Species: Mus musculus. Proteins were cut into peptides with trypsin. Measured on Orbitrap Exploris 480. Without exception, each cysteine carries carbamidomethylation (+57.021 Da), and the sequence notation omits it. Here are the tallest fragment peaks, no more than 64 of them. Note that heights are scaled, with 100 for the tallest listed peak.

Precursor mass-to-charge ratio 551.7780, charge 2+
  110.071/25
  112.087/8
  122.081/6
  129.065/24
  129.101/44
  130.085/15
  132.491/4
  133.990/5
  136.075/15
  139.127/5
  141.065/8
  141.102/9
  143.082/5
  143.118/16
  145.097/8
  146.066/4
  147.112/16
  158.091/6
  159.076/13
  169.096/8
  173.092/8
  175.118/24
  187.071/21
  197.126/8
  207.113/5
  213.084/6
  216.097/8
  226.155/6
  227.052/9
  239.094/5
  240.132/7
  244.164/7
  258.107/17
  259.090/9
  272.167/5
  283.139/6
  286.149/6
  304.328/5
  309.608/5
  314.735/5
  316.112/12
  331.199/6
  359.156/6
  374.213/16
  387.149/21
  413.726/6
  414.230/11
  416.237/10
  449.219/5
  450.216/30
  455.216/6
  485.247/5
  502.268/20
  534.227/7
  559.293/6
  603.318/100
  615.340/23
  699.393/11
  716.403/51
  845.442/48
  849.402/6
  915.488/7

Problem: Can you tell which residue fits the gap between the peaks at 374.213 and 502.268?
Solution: Between the peaks lies a gap of 128.055, matching glutamine (Q), for which the residue mass is 128.059.

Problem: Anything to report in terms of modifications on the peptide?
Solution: No, there is none to report.

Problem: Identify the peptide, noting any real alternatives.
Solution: AGEEITQAQR 0.99

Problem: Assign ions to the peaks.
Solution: 112.087 = imm. R-NH3, 129.065 = b2, 158.091 = y1-NH3, 159.076 = internal GE-CO, 175.118 = y1, 187.071 = internal GE, 258.107 = b3, 259.090 = internal EE, 286.149 = y2-NH3, 316.112 = internal GEE, 359.156 = a4, 374.213 = y3, 387.149 = b4, 414.230 = internal ITQA, 485.247 = y4-NH3, 502.268 = y4, 603.318 = y5, 716.403 = y6, 845.442 = y7